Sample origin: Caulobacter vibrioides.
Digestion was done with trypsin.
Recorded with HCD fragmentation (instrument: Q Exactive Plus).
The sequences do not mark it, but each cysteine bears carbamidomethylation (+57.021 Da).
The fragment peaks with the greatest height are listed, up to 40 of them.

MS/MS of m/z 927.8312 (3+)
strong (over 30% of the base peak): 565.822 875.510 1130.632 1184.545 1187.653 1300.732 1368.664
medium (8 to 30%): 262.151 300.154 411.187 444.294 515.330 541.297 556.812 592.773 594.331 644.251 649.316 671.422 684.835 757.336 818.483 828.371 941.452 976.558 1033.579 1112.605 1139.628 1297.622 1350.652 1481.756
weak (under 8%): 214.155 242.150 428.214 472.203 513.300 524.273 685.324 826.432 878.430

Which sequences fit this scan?
QIGELPTSGEGDLAILGPGTGFGVAGLVR
P(correct): 0.99
Alternative assignments: none

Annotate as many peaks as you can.
214.155  a2
242.150  b2
300.154  int. IGE
411.187  b4-NH3
428.214  b4
444.294  y4
472.203  int. PTSGE
513.300  a5
515.330  y5
524.273  b5-NH3
541.297  b5
556.812  y12-H2O++
565.822  y12++
594.331  y13++
671.422  y7
818.483  y8
826.432  b8
875.510  y9
976.558  y10
1033.579  y11
1130.632  y12
1184.545  b12
1187.653  y13
1297.622  b13
1300.732  y14
1350.652  b14-H2O
1368.664  b14
1481.756  b15

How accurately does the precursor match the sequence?
The mass error is +0.3 ppm, as the calculated m/z is 927.8309.